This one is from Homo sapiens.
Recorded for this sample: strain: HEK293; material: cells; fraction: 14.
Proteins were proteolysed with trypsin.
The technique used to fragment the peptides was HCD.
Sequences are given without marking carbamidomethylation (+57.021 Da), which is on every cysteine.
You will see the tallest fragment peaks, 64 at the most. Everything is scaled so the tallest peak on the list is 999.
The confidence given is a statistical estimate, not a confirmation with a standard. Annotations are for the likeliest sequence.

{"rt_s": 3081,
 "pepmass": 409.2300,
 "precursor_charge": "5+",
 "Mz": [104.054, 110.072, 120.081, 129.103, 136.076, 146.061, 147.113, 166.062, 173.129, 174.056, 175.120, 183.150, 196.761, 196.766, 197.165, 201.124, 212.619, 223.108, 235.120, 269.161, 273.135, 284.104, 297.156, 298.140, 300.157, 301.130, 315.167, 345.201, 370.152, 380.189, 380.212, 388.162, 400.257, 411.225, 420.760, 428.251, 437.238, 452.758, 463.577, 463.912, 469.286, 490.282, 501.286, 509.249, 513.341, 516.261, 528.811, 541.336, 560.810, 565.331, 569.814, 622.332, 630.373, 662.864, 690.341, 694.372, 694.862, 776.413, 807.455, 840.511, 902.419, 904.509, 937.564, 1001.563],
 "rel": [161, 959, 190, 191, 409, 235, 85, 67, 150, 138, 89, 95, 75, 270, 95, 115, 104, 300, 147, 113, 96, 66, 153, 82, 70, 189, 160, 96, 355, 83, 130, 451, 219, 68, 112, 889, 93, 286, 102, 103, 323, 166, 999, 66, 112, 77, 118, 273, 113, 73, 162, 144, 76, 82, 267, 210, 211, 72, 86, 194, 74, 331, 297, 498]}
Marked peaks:
ion	m/z
y1	147.113
y5	694.372
y6	807.455
y8	1001.563
y8(2+)	501.286
y11(2+)	694.862
y11(3+)	463.577
b3	315.167
b4	428.251
b5	541.336
b8	904.509
b8(2+)	452.758
b10(2+)	569.814
b10(3+)	380.212
y1-18	129.103
y5-64	630.373
y7-64	840.511
y8-64	937.564
y8-64(2+)	469.286
y11-64(2+)	662.864
b3-18	297.156
b3-17	298.140
b4-17	411.225
b10-18(2+)	560.810
a4	400.257
a5	513.341
internal LS-28	173.129
internal LS	201.124
internal HP	235.120
internal YH-28	273.135
internal ADL	300.157
internal YH	301.130
internal SYH-18	370.152
internal SYH	388.162
Imm-M	104.054
Imm-H	110.072
Imm-F	120.081
Imm-Y	136.076
y11(3+) iso1	463.912
Assignment: KADLILSYHPPIFRPM(ox)K (high)
Modifications: oxidation on M16
Theoretical neutral mass: 2041.1183 Da
Precursor mass error: -2.3 ppm
Backbone bonds with an ion: 10 of 16
Taxon: Homo sapiens
Measured neutral mass: 2041.114 Da
Stretches of unproven order: K1-D3, S7-Y8, F13-M16